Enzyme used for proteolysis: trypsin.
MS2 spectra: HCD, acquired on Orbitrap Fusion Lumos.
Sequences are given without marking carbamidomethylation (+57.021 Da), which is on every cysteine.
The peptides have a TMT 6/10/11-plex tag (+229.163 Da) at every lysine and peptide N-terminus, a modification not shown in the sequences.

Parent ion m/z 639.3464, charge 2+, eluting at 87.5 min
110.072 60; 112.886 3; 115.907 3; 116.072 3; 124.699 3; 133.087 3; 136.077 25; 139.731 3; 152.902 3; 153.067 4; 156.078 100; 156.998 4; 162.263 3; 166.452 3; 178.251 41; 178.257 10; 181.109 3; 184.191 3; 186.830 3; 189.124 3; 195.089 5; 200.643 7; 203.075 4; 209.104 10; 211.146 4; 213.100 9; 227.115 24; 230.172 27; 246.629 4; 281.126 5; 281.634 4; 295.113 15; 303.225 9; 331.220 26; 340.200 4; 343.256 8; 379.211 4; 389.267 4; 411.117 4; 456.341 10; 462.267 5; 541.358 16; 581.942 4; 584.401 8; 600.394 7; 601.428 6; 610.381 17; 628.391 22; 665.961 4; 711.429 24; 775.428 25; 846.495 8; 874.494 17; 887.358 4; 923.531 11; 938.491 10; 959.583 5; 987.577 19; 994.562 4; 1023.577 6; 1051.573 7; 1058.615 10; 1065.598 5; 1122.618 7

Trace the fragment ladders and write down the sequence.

The precursor m/z of 639.3464 at charge 2+ translates to a neutral mass of 1276.678 Da.

y ladder from the C-terminus, baseline water + proton = 19.018:
y1 156.078: +137.060 = H
y2 227.115: +71.037 = A
y3 340.200: +113.085 = L/I
From the end of the y ladder to the whole peptide (MH+): 937.49 = residues not identified by this step

b series | from N-terminus | start H+ (1.007):
b1 331.220: +330.213 = T with the terminal +229.16
b3 541.358: +210.138 = a gap consistent with L/I + P
b4 628.391: +87.033 = S
b5 775.428: +147.037 = M(+15.99)
b6 938.491: +163.063 = Y
b7 1051.573: +113.082 = L/I
b8 1122.618: +71.045 = A
From the last b ion to the whole peptide (MH+ - H2O): 137.06 = H

Sequence with mass gaps: T<gap 210.138>SM(ox)YLAH. Each L may be isoleucine.

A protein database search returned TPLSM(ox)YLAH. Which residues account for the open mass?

210.138: PL, 210.137 by calculation
Peptide mass: 1276.669 Da (calculated).

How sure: 99%
Peak assignments: 110.072: imm(H); 136.077: imm(Y); 156.078: y1; 209.104: y2-H2O; 211.146: internal PL; 227.115: y2; 230.172: tag ion; 303.225: a1; 331.220: b1; 340.200: y3; 541.358: b3; 600.394: a4; 610.381: b4-H2O; 628.391: b4; 711.429: b5-CH4SO; 775.428: b5; 874.494: b6-CH4SO; 938.491: b6; 987.577: b7-CH4SO; 1023.577: a7; 1051.573: b7; 1058.615: b8-CH4SO; 1122.618: b8